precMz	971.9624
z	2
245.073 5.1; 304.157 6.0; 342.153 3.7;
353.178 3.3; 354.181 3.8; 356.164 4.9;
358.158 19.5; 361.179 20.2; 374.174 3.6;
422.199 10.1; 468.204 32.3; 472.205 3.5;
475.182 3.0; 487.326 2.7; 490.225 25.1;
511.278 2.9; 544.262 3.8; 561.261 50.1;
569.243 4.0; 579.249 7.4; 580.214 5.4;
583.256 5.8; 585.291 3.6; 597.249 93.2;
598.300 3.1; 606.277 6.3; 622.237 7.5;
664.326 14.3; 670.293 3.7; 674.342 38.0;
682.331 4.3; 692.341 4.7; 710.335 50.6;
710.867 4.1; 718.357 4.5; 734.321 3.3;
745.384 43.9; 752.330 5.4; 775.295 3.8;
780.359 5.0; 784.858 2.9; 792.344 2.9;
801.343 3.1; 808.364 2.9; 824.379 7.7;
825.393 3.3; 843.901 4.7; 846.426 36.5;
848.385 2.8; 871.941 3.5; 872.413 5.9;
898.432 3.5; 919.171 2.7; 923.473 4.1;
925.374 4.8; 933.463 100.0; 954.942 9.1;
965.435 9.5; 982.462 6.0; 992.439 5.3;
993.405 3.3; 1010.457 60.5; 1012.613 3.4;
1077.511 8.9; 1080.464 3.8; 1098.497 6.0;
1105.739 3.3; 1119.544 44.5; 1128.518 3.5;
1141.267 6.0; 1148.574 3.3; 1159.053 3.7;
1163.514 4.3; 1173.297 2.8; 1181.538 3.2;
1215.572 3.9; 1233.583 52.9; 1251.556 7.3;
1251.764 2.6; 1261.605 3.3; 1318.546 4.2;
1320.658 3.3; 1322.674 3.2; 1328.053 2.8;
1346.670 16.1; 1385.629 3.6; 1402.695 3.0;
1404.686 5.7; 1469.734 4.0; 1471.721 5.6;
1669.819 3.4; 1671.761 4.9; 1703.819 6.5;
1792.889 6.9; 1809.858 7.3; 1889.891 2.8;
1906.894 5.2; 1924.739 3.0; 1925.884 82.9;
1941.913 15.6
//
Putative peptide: [Gln->pyro-Glu]-QQLDELNWSTALAEGER
Posterior probability: 99%
Close rivals: none close
PTMs: cyclisation to pyroglutamate on the N-terminus | Molecular formula: C83H127N23O31 | Monoisotopic mass: 1941.9068 Da | Precursor mass error: +1.8 ppm | Share of listed intensity explained: 65% | Protein: Synemin (Synm, Q70IV5) | Position in protein: 69-85 | Taxon: Mus musculus | Precursor neutral mass: 1941.910 Da
What each peak is: {"933.463": "y9", "597.249": "b5", "1010.457": "b8", "1233.583": "y11", "710.335": "b6", "561.261": "y5", "1119.544": "y10", "745.384": "y7", "674.342": "y6", "846.426": "y8", "468.204": "b4", "490.225": "y4", "361.179": "y3", "358.158": "LDE internal", "1346.670": "y12", "824.379": "b7", "579.249": "b5-H2O", "1251.556": "b11-H2O", "1703.819": "y15", "982.462": "a8", "304.157": "y2", "580.214": "b5-NH3", "992.439": "b8-H2O", "843.901": "y15-NH3++", "1215.572": "y11-H2O", "1080.464": "b9-NH3", "472.205": "DELN internal", "353.178": "b3"}

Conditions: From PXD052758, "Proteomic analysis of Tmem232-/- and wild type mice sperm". The analysed material came from Mus musculus. Sample conditions: material: sperm from caudal epididymis; time: 8 weeks old; multiplexed genotypes: Tmem232 knockout and wild type. Proteolysis was carried out with trypsin. MS/MS acquired on timsTOF Pro. Multiply charged fragments may be listed at their singly charged m/z, since the data were charge-deconvoluted.